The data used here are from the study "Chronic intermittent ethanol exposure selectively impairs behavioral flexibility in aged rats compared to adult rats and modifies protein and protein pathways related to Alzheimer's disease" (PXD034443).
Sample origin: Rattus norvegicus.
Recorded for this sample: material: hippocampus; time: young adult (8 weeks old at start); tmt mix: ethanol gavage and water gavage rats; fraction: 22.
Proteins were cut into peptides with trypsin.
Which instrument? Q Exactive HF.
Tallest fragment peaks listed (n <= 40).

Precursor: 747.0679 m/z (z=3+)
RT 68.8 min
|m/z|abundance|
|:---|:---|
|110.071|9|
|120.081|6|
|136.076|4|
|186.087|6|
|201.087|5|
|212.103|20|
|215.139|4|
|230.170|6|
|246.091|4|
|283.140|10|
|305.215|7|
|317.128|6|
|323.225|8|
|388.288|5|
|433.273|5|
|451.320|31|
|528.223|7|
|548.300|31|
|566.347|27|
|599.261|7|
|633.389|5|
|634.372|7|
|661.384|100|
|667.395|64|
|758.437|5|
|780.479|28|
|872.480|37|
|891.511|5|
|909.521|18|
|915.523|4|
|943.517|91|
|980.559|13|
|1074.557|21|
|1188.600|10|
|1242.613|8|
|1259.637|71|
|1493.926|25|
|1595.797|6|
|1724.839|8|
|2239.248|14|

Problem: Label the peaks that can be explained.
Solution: y1 = 451.320 | y2 = 566.347 | y3 = 667.395 | y4 = 780.479 | y5 = 909.521 | y6 = 980.559 | b1 = 433.273 | b2 = 548.300 | b3 = 661.384 | b4 = 758.437 | b5 = 872.480 | b6 = 943.517 | b7 = 1074.557 | b8 = 1188.600 | b9 = 1259.637 | y5-H2O = 891.511 | b9-NH3 = 1242.613 | a3 = 633.389 | a6 = 915.523 | internal NA = 186.087 | internal AE = 201.087 | internal PN = 212.103 | internal IT = 215.139 | internal MN = 246.091 | internal PNA = 283.140 | internal NAM = 317.128 | internal PNAMN = 528.223 | internal PNAMNA = 599.261 | tag ion = 305.215

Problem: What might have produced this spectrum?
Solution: [TMTpro]-QDLPNAMNAAEITDK[TMTpro]
Confidence in the match: 99%

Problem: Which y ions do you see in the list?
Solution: y1, y2, y3, y4, y5 and y6.

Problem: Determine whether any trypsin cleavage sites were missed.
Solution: Zero missed sites.